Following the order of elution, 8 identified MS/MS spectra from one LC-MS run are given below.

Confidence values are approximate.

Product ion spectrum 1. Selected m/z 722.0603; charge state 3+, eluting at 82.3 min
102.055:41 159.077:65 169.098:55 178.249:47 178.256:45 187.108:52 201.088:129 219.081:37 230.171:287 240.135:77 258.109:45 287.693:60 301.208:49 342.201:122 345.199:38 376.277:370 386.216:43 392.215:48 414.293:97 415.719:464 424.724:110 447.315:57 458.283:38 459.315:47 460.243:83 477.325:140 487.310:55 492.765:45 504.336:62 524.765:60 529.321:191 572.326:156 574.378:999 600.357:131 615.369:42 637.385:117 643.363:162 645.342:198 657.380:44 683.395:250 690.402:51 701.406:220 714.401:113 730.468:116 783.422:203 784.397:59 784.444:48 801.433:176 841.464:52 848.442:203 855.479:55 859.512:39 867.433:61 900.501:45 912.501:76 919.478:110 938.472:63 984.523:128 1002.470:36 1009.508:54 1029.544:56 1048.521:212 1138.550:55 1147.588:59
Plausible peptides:
* [+229.1629]-ALDATM[+15.9949]AEVSAEGVPTK[+229.1629] (secure)
Precursor error: +4.2 ppm; Bond coverage: 14 of 16; Source protein: UspA domain protein (Dhaf_0384, B8G1S8)
Peak labels:
- y1, 376.277
- y2, 477.325
- y3, 574.378
- y3++, 287.693
- y5, 730.468
- y6, 859.512
- b1, 301.208
- b2, 414.293
- b3, 529.321
- b4, 600.357
- b5, 701.406
- b6, 848.442
- b7, 919.478
- b8, 1048.521
- b9, 1147.588
- y2-H2O, 459.315
- y15-NH3++, 867.433
- b5-H2O, 683.395
- b6-CH4SO, 784.444
- b7-CH4SO, 855.479
- b8-CH4SO, 984.523
- int. SA, 159.077
- int. VS-H2O, 169.098
- int. VS, 187.108
- int. AE, 201.088
- int. M[+15.9949]A, 219.081
- int. AEG, 258.109
- imm. E, 102.055
- cleaved tag, 230.171

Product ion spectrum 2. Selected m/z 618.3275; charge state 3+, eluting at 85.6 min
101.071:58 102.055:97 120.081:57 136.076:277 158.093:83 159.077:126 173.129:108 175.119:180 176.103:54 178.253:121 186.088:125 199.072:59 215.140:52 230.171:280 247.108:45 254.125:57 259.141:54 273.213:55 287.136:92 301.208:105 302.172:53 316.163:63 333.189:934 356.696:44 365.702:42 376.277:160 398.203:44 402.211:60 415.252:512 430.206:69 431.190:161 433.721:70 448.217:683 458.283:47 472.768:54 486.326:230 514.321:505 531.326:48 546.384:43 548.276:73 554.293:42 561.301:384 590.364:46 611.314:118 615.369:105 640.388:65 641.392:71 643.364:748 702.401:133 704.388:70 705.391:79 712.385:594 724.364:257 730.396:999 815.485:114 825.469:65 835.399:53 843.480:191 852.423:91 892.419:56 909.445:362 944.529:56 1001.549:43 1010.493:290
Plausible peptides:
* [+229.1629]-ANVESITGQYLN[+0.9840]GTR (secure)
Precursor error: +4.2 ppm; Bond coverage: 13 of 14; Source protein: UvrABC system protein A (uvrA, B8FYX7)
Peak labels:
- y1, 175.119
- y3, 333.189
- y4, 448.217
- y5, 561.301
- y6, 724.364
- y7, 852.423
- y8, 909.445
- y9, 1010.493
- b1, 301.208
- b2, 415.252
- b3, 514.321
- b4, 643.364
- b5, 730.396
- b6, 843.480
- b7, 944.529
- b8, 1001.549
- y1-NH3, 158.093
- y2-NH3, 259.141
- y3-NH3, 316.163
- y4-H2O, 430.206
- y4-NH3, 431.190
- y7-NH3, 835.399
- y8-NH3, 892.419
- b5-H2O, 712.385
- b6-H2O, 825.469
- a1, 273.213
- a3, 486.326
- a4, 615.369
- a5, 702.401
- a6, 815.485
- int. TG, 159.077
- int. GQ, 186.088
- int. IT, 215.140
- int. TGQ, 287.136
- int. SIT, 302.172
- imm. Q, 101.071
- imm. E, 102.055
- imm. Y, 136.076
- cleaved tag, 230.171

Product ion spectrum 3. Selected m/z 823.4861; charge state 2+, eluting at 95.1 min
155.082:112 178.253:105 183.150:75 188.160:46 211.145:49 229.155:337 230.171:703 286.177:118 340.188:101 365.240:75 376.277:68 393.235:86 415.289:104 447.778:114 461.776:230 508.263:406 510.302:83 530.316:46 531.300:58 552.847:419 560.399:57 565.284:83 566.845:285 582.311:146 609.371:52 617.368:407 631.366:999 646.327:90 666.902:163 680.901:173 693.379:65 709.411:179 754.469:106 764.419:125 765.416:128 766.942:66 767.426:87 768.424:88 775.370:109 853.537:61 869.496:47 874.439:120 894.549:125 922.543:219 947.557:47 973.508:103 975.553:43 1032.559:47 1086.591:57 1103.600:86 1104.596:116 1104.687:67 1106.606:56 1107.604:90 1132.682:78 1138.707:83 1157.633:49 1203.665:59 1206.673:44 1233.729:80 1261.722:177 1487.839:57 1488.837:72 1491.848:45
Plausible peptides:
* [+229.1629]-YDGK[+229.1629]PIEVGPL (secure)
Precursor error: +5.1 ppm; Bond coverage: 9 of 10; Source protein: Hydrogen:quinone oxidoreductase (Dhaf_2742, B8FWF6)
Peak labels:
- y2, 229.155
- y3, 286.177
- y9, 1138.707
- b1, 393.235
- b2, 508.263
- b3, 565.284
- b4, 922.543
- b5++, 510.302
- b6, 1132.682
- b6++, 566.845
- b7, 1261.722
- b7++, 631.366
- b8++, 680.901
- b9++, 709.411
- y2-H2O, 211.145
- a1, 365.240
- a4, 894.549
- a6, 1104.687
- a7, 1233.729
- int. PIE, 340.188
- int. DGK[+229.1629], 530.316
- cleaved tag, 230.171

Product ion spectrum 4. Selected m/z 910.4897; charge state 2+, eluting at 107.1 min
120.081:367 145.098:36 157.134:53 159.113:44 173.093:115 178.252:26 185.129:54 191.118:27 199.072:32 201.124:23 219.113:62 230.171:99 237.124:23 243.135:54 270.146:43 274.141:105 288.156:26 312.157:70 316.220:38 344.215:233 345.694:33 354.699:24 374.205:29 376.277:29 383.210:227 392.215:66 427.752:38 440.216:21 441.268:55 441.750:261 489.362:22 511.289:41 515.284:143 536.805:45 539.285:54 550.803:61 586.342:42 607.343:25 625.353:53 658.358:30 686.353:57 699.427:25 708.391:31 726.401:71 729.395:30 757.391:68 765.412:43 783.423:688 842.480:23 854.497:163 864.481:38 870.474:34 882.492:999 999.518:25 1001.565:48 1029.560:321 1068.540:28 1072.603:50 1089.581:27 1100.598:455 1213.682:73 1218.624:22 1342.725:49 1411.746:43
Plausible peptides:
* [+229.1629]-NPPSTGVFALESVTAT (secure)
Precursor error: +4.5 ppm; Bond coverage: 10 of 15; Source protein: Putative cell wall binding repeat 2-containing protein (Dhaf_4483, B8FWI6)
Peak labels:
- b1, 344.215
- b2, 441.268
- b4, 625.353
- b5, 726.401
- b6, 783.423
- b7, 882.492
- b8, 1029.560
- b9, 1100.598
- b10, 1213.682
- b11, 1342.725
- y2-H2O, 173.093
- y3-H2O, 274.141
- b4-H2O, 607.343
- b5-H2O, 708.391
- b6-H2O, 765.412
- b7-H2O, 864.481
- b12-H2O, 1411.746
- a1, 316.220
- a7, 854.497
- a8, 1001.565
- a9, 1072.603
- int. AL-CO, 157.134
- int. AL, 185.129
- int. FA-CO, 191.118
- int. VT, 201.124
- int. FA, 219.113
- int. LE, 243.135
- int. SVT-H2O, 270.146
- int. SVT, 288.156
- int. PPSTG, 440.216
- int. PPSTGV, 539.285
- imm. F, 120.081
- cleaved tag, 230.171

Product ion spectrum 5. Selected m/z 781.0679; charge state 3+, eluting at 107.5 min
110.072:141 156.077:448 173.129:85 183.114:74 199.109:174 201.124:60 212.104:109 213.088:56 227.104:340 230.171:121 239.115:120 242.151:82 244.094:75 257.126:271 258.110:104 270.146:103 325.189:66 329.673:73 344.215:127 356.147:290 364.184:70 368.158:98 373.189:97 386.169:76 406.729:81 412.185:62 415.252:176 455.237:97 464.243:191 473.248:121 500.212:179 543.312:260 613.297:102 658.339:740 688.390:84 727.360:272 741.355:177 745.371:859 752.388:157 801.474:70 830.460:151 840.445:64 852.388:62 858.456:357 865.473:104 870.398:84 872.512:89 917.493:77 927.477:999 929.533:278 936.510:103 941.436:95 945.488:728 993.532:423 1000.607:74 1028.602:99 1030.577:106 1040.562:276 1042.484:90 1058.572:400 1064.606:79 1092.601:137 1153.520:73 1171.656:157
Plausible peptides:
* [+229.1629]-NAQDSISLIQTAEGALNETH (secure)
Precursor error: +2.5 ppm; Bond coverage: 18 of 19; Source protein: Flagellin (Dhaf_4189, B8FTV4)
Peak labels:
- y1, 156.077
- y2, 257.126
- y3, 386.169
- y4, 500.212
- y5, 613.297
- y7, 741.355
- y8, 870.398
- y9, 941.436
- y10, 1042.484
- b1, 344.215
- b2, 415.252
- b3, 543.312
- b4, 658.339
- b5, 745.371
- b6, 858.456
- b7, 945.488
- b8, 1058.572
- b9, 1171.656
- y2-H2O, 239.115
- y3-H2O, 368.158
- y8-H2O, 852.388
- y11-NH3, 1153.520
- b5-H2O, 727.360
- b6-H2O, 840.445
- b7-H2O, 927.477
- b8-H2O, 1040.562
- a6, 830.460
- a7, 917.493
- a8, 1030.577
- int. SI-CO, 173.129
- int. SI-H2O, 183.114
- int. SI, 201.124
- int. IQ, 242.151
- int. QD, 244.094
- int. AEG, 258.110
- imm. H, 110.072
- cleaved tag, 230.171

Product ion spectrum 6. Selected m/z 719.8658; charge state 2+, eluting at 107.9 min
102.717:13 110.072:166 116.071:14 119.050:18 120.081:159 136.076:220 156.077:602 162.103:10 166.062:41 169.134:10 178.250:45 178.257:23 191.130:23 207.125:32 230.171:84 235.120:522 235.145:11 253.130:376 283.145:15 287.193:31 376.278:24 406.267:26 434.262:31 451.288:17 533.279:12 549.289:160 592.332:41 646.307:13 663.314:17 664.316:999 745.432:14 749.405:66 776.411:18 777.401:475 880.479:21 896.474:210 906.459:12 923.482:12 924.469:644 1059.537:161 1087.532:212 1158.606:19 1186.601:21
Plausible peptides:
* [+229.1629]-GFDDIFYVPH (secure)
Precursor error: +2.7 ppm; Bond coverage: 9 of 9; Source protein: Homoserine O-acetyltransferase (metAA, B8FWT4)
Peak labels:
- y1, 156.077
- y2, 253.130
- b1, 287.193
- b2, 434.262
- b3, 549.289
- b4, 664.316
- b5, 777.401
- b6, 924.469
- b7, 1087.532
- b8, 1186.601
- y2-H2O, 235.120
- b4-H2O, 646.307
- b6-H2O, 906.459
- a2, 406.267
- a5, 749.405
- a6, 896.474
- a7, 1059.537
- a8, 1158.606
- imm. H, 110.072
- imm. F, 120.081
- imm. Y, 136.076
- cleaved tag, 230.171

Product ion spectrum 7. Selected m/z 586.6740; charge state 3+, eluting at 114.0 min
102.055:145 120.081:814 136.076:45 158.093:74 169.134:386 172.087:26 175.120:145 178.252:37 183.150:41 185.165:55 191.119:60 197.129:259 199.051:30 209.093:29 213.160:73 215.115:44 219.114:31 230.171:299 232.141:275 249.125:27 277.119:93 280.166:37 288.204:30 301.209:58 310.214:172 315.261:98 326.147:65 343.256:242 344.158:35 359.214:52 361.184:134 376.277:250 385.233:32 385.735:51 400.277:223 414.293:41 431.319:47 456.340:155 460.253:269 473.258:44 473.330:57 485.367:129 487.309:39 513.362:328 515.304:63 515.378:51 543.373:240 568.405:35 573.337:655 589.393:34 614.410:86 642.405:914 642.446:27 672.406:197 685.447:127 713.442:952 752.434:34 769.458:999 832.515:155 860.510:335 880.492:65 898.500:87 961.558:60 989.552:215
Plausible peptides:
* [+229.1629]-LGIQ[+0.9840]AFEPVLVEGR (secure)
Precursor error: +4.3 ppm; Bond coverage: 13 of 13; Source protein: DNA-directed RNA polymerase subunit beta' (rpoC, Q250N9)
Peak labels:
- y1, 175.120
- y2, 232.141
- y3, 361.184
- y4, 460.253
- y5, 573.337
- y6, 672.406
- y7, 769.458
- y7++, 385.233
- y8, 898.500
- b1, 343.256
- b2, 400.277
- b3, 513.362
- b4, 642.405
- b5, 713.442
- b6, 860.510
- b7, 989.552
- y1-NH3, 158.093
- y2-NH3, 215.115
- y3-NH3, 344.158
- y7-NH3, 752.434
- y8-H2O, 880.492
- a1, 315.261
- a3, 485.367
- a4, 614.410
- a5, 685.447
- a6, 832.515
- a7, 961.558
- int. PV-CO, 169.134
- int. VL-CO, 185.165
- int. AF-CO, 191.119
- int. PV, 197.129
- int. VL, 213.160
- int. AF, 219.114
- int. FE-CO, 249.125
- int. FE, 277.119
- int. PVL, 310.214
- imm. E, 102.055
- imm. F, 120.081
- cleaved tag, 230.171

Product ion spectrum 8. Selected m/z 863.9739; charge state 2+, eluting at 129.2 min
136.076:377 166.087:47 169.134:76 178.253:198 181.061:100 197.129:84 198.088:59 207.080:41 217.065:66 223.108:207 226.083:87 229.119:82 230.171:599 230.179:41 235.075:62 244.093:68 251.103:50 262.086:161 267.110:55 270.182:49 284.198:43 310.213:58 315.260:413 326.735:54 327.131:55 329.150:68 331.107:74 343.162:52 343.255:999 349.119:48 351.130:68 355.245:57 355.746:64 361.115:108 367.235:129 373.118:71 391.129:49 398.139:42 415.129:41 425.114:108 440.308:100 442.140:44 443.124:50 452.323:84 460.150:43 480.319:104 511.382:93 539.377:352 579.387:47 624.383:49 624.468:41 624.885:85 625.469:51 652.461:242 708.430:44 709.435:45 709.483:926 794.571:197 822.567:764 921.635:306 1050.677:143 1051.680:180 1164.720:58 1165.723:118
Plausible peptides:
* [+229.1629]-IPVLGLVENM[+15.9949]SYF (secure)
Precursor error: +6.8 ppm; Bond coverage: 11 of 12; Source protein: Iron-sulfur cluster carrier protein (Dhaf_1985, B8FRB0)
Peak labels:
- y1, 166.087
- y2, 329.150
- b1, 343.255
- b2, 440.308
- b3, 539.377
- b4, 652.461
- b5, 709.483
- b6, 822.567
- b7, 921.635
- b8, 1050.677
- b9, 1164.720
- a1, 315.260
- a3, 511.382
- a4, 624.468
- a6, 794.571
- int. PV-CO, 169.134
- int. PV, 197.129
- int. M[+15.9949]S-CO, 207.080
- int. M[+15.9949]S-H2O, 217.065
- int. SY-CO, 223.108
- int. EN-H2O, 226.083
- int. VE, 229.119
- int. M[+15.9949]S, 235.075
- int. EN, 244.093
- int. SY, 251.103
- int. NM[+15.9949], 262.086
- int. VLG, 270.182
- int. LGL, 284.198
- int. PVL, 310.213
- int. NM[+15.9949]S-H2O, 331.107
- int. VEN, 343.162
- int. NM[+15.9949]S, 349.119
- int. PVLG, 367.235
- int. ENM[+15.9949]-H2O, 373.118
- int. ENM[+15.9949], 391.129
- int. M[+15.9949]SY, 398.139
- int. PVLGL, 480.319
- int. PVLGLV, 579.387
- imm. Y, 136.076
- cleaved tag, 230.171
- b8 isotope, 1051.680

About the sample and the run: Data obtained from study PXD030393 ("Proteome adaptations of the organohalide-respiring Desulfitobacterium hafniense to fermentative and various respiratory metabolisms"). Derived from Desulfitobacterium hafniense DCB-2. Experimental condition: strain: DCB-2; material: cells; extract: OFF-Gel peptide fraction; fraction: 01. Digest: trypsin. Instrument used: Orbitrap Fusion Lumos. Fragmentation used: HCD.